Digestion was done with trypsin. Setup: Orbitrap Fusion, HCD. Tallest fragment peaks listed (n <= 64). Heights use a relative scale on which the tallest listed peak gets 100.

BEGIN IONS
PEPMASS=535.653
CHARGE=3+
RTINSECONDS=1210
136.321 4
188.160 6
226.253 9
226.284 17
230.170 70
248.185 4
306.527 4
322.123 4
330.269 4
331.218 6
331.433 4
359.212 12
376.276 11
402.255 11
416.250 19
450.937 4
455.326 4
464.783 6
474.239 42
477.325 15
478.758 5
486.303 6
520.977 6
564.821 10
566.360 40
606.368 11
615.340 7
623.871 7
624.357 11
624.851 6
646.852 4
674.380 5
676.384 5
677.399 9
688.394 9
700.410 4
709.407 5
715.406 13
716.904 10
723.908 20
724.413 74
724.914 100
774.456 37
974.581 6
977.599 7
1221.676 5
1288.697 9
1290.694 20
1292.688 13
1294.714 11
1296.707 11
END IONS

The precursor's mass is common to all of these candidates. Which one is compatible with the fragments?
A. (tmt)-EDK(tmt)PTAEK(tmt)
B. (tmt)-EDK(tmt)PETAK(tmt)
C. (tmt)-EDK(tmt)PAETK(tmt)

Choice C, (tmt)-EDK(tmt)PAETK(tmt).

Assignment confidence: 99%
Fragment assignments: 230.170 = intact tag, 474.239 = b2, 566.360 = y6 2+, 774.456 = y5, 416.250 = b3 2+, 477.325 = y2, 359.212 = b1, 376.276 = y1, 606.368 = y3, 564.821 = b6 2+, 677.399 = y4, 615.340 = b7 2+, 623.871 = y7 2+, 331.218 = a1, 464.783 = b4 2+